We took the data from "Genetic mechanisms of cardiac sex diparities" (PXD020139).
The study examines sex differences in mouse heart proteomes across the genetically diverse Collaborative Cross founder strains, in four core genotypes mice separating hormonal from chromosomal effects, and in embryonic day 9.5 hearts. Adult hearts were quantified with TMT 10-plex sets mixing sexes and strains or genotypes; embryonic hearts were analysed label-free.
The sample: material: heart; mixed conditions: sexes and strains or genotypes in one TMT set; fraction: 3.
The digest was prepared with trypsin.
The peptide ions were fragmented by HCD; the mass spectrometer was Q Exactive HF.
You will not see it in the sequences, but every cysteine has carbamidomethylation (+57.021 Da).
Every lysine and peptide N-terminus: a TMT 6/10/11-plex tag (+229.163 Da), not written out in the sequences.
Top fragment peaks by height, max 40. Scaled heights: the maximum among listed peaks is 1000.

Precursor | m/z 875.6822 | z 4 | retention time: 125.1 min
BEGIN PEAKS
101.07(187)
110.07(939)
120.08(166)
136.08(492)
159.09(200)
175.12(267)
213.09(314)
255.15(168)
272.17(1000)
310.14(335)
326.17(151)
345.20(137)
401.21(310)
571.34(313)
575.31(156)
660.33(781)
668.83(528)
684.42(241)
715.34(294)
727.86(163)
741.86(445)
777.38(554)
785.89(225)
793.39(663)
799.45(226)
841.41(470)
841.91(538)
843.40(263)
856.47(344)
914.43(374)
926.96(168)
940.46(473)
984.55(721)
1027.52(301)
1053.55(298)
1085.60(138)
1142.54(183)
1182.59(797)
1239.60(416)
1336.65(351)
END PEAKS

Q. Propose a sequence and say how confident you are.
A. DYLGDFIEHYAQLGPSQPPDLAQAQDEPR, 99%

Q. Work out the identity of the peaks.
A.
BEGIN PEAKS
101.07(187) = imm(Q)
110.07(939) = imm(H)
120.08(166) = imm(F)
136.08(492) = imm(Y)
159.09(200) = unknown
175.12(267) = y1
213.09(314) = internal-PD
255.15(168) = y2-17
272.17(1000) = y2
310.14(335) = internal-PPD
326.17(151) = internal-PDL
345.20(137) = b1
401.21(310) = y3
571.34(313) = unknown
575.31(156) = unknown
660.33(781) = b9^2
668.83(528) = y12^2
684.42(241) = unknown
715.34(294) = y6
727.86(163) = unknown
741.86(445) = b10^2
777.38(554) = b11^2
785.89(225) = unknown
793.39(663) = b5
799.45(226) = unknown
841.41(470) = b12^2
841.91(538) = b12^2 13C
843.40(263) = y7
856.47(344) = unknown
914.43(374) = y8
926.96(168) = unknown
940.46(473) = b6
984.55(721) = unknown
1027.52(301) = y9
1053.55(298) = b7
1085.60(138) = unknown
1142.54(183) = y10
1182.59(797) = b8
1239.60(416) = y11
1336.65(351) = y12
END PEAKS

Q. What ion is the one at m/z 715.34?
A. The m/z 715.34 peak is y6, meaning the last 6 residues (AQDEPR), charge 1+.

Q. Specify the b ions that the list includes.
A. b1, b5, b6, b7, b8, b9, b10, b11 and b12.

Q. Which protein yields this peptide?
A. Transcriptional activator protein Pur-alpha (Pura, P42669), residues 111 to 139.